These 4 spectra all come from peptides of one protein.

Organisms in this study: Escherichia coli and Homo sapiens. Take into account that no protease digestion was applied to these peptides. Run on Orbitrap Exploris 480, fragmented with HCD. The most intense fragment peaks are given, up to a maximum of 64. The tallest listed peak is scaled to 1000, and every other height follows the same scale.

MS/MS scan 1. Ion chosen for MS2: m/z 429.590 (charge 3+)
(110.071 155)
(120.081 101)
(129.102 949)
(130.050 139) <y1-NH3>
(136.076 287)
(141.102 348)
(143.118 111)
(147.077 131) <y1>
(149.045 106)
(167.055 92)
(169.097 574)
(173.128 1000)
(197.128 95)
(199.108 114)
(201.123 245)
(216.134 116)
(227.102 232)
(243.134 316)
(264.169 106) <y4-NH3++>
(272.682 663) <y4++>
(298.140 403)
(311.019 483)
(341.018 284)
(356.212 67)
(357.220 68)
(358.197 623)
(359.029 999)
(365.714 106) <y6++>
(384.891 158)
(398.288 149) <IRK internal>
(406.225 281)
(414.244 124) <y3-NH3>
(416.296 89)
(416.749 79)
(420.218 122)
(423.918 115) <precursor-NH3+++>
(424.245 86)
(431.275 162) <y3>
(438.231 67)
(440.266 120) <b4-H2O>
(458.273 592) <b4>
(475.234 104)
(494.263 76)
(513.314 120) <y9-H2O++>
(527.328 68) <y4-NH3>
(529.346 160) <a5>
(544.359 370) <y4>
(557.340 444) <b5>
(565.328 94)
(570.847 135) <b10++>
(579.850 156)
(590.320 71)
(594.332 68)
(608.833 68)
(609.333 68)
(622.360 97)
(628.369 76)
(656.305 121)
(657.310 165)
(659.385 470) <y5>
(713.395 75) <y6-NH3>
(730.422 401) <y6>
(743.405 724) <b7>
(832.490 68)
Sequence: SRLTVADIRKQ
How sure: 0.99

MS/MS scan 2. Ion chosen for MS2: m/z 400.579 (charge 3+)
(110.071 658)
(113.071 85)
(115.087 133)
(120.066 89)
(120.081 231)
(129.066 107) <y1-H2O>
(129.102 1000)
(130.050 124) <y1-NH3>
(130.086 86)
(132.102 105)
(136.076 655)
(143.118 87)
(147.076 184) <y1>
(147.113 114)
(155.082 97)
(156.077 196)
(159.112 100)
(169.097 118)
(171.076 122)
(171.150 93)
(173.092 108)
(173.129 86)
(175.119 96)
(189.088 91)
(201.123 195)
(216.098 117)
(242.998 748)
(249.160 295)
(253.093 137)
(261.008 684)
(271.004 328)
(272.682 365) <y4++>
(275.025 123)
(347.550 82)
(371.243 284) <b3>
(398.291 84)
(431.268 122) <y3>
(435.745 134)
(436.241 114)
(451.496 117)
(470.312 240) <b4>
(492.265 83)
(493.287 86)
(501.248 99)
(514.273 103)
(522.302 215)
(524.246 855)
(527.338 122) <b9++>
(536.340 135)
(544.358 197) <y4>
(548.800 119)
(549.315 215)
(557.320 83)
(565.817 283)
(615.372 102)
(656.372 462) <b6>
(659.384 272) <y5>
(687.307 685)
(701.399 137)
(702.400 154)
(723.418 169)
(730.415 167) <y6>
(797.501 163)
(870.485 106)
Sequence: RLTVADIRKQ
How sure: 0.99

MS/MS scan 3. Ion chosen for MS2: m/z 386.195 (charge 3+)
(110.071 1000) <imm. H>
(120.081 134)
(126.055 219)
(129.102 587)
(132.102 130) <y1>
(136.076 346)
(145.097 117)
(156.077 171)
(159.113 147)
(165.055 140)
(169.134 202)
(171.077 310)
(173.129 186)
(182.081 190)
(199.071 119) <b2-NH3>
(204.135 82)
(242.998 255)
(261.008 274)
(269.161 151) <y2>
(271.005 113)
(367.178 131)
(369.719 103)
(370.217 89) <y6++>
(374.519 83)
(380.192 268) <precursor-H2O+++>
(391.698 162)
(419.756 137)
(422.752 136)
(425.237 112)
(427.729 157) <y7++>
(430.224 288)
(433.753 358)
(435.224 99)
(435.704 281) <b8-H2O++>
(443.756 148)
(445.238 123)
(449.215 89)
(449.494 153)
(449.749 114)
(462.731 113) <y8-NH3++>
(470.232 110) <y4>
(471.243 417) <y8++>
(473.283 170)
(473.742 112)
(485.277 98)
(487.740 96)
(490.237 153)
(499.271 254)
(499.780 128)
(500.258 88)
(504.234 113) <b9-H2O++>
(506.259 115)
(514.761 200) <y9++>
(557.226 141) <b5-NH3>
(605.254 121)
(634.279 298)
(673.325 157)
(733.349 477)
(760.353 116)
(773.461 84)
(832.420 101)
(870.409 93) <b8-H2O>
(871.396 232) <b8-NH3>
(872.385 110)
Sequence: QSSDRLSNHI
How sure: 0.99

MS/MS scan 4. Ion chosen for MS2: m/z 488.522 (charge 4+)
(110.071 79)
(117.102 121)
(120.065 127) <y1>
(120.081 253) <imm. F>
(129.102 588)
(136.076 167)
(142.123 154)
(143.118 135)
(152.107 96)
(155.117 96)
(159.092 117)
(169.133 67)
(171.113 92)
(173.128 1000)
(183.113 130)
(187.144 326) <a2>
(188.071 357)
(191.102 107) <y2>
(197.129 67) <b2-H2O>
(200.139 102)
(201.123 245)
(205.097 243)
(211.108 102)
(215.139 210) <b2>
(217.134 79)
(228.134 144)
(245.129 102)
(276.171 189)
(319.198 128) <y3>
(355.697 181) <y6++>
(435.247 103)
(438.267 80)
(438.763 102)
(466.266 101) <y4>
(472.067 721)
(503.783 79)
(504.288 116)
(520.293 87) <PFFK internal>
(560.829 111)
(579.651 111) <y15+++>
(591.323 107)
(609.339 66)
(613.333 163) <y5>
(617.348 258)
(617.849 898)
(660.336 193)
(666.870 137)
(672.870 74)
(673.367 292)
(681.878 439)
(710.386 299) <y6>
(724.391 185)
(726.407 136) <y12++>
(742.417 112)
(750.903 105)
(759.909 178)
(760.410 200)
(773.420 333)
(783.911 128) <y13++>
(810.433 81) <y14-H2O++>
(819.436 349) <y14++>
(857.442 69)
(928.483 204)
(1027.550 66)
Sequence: LTVADIRKQSEPFFKAT
How sure: 0.99

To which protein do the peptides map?
Glucose-6-phosphate 1-dehydrogenase (G6PD, P11413, Homo sapiens).

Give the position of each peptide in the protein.
SRLTVADIRKQ (73-83), RLTVADIRKQ (74-83), LTVADIRKQSEPFFKAT (75-91), QSSDRLSNHI (178-187).

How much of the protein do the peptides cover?
29 of 515 residues (6%).